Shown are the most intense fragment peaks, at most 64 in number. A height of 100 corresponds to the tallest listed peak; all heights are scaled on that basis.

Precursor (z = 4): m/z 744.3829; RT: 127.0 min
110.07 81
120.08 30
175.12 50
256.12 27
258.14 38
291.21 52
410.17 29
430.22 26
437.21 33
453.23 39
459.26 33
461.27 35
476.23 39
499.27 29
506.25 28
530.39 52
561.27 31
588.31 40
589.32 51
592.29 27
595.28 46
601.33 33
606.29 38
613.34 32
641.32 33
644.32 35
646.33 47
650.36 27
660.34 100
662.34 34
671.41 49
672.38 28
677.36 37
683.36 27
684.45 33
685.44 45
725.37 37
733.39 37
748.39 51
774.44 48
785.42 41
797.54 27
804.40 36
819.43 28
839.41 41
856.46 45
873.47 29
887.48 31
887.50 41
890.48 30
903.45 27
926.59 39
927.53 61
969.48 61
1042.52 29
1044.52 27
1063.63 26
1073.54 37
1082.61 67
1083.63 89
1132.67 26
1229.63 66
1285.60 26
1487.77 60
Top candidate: [iTRAQ4plex]-K[iTRAQ4plex]LPGIEHSFAIC[Methylthio]DGIDAAENIRDR (prob. 90%)
Modified residues: an iTRAQ 4-plex tag on the N-terminus, an iTRAQ 4-plex tag on K1 and methylthio (MMTS) blocking on C12 | Theoretical neutral mass: 2973.5044 Da | Cleavages seen: 8 of 23 | Protein match: NAD(P)/FAD-dependent oxidoreductase (DN052_06865, A0A2W1KJS3) | Location: 110-133 | Organism: Acidithiobacillus ferrooxidans | Observed mass: 2973.502 Da
Ions assigned: 110.07: imm. H, 1229.63: y11, 530.39: b2, 175.12: y1, 926.59: b6, 684.45: b4, 120.08: imm. F, 873.47: y7, 1042.52: b17-H2O^2, 797.54: b5, 1063.63: b7, 1132.67: b8-H2O

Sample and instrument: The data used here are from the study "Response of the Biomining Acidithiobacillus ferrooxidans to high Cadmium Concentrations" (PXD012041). In terms of species, the sample is from Acidithiobacillus ferrooxidans ATCC 53993. The study asks how the biomining acidophile Acidithiobacillus ferrooxidans ATCC 53993 copes with high cadmium concentrations. Cells grown without cadmium, cells adapted to 100 mM CdSO4 and cells given a 60 min shock in 75 mM CdSO4 were compared by iTRAQ 4-plex quantitative proteomics. The three labelled samples were pooled into one mix, which was injected three times as technical replicates. The sample: strain: ATCC 53993; material: cells; itraq mix: control (114), adapted to 100 mM CdSO4 (115), 60 min shock in 75 mM CdSO4 (116). The peptides come from proteins digested with trypsin. The instrument used was TripleTOF 5600.